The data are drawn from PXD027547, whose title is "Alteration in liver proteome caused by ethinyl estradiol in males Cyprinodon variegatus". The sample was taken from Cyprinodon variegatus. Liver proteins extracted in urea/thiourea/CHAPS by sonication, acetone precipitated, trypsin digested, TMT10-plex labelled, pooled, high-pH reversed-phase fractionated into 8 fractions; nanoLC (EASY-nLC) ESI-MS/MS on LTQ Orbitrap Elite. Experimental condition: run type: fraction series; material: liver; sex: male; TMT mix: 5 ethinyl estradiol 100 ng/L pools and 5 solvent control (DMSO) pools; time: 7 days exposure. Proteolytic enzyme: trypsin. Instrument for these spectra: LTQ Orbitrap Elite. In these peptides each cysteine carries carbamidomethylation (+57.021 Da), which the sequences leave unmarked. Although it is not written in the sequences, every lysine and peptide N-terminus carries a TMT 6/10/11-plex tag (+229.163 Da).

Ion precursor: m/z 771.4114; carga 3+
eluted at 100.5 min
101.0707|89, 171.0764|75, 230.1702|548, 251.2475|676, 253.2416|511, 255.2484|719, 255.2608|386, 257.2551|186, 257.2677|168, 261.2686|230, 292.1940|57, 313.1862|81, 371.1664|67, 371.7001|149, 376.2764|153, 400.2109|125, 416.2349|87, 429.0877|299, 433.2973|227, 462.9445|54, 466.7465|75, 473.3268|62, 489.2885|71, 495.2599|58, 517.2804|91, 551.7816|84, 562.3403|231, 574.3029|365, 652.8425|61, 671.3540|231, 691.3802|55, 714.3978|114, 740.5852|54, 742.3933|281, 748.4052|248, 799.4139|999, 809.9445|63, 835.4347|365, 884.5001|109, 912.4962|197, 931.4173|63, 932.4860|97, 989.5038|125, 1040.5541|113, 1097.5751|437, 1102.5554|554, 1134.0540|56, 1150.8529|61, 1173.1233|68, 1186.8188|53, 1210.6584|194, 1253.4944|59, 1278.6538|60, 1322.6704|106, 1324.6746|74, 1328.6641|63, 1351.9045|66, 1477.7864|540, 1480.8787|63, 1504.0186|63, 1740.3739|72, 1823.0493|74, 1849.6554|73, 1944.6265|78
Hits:
* GETGPAGLQGLP(+15.99)GPSGEEGK - fairly high, 90%
Mass error: +2.7 ppm; Intensity explained: 57%; Bonds covered: 18 of 19; Protein: Collagen, type I, alpha 1b (A0A3Q2E2Q0); Observed mass: 2311.212 Da
Peak annotations: y1 +K at 376.2764, y2 +G at 433.2973, y3 +E at 562.3403, y4 +E at 691.3802, y5 +G at 748.4052, y6 +S at 835.4347, y7 +P at 932.4860, y7^2 at 466.7465, y8 +G at 989.5038, y8^2 at 495.2599, y9 +P(+15.99) at 1102.5554, y9^2 at 551.7816, b2 +GE at 416.2349, b3 +T at 517.2804, b4 +G at 574.3029, b5 +P at 671.3540, b6 +A at 742.3933, b7 +G at 799.4139, b8 +L at 912.4962, b9 +Q at 1040.5541, b10 +G at 1097.5751, b11 +L at 1210.6584, b14 +P(+15.99)GP at 1477.7864, a3 at 489.2885, a6 at 714.3978, a8 at 884.5001, internal P(+15.99)G at 171.0764, imm(Q) at 101.0707, whole tag at 230.1702